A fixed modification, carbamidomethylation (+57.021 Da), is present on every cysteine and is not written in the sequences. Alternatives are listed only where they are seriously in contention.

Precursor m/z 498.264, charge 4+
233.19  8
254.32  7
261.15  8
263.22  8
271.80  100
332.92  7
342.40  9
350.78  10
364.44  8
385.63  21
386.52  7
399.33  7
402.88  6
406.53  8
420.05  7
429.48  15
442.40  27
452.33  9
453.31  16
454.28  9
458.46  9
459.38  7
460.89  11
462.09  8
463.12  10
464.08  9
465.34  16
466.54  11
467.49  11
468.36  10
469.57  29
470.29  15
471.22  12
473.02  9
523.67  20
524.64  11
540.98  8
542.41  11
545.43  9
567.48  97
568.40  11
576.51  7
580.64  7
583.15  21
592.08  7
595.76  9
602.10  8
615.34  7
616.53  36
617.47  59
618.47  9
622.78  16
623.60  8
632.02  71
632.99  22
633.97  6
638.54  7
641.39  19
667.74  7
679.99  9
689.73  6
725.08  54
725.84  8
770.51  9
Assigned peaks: y4++ (271.80), b7++ (429.48), b8++ (473.02), y4 (542.41), y9++ (567.48), b5 (615.34), y10++ (632.02), b12++ (725.08), y6 (770.51)
Sequences that fit:
* DKKNELESYILDNRPR (99%)
PTMs: none
Formula: C85H140N26O29
Theoretical neutral mass: 1989.0280 Da
Share of listed intensity explained: 36%
Bonds covered: 6 of 15
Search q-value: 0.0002
Protein match: Heat shock protein (TCDM_05266, V5DFF3)

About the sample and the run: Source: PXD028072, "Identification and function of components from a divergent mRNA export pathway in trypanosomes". Sample from Trypanosoma cruzi Dm28c. The sample: strain: Dm28c; genotype: wild type. Digestion protease: trypsin. MS/MS acquired on LTQ Orbitrap XL ETD. Low-resolution MS/MS; allow 0.5 m/z on fragment masses.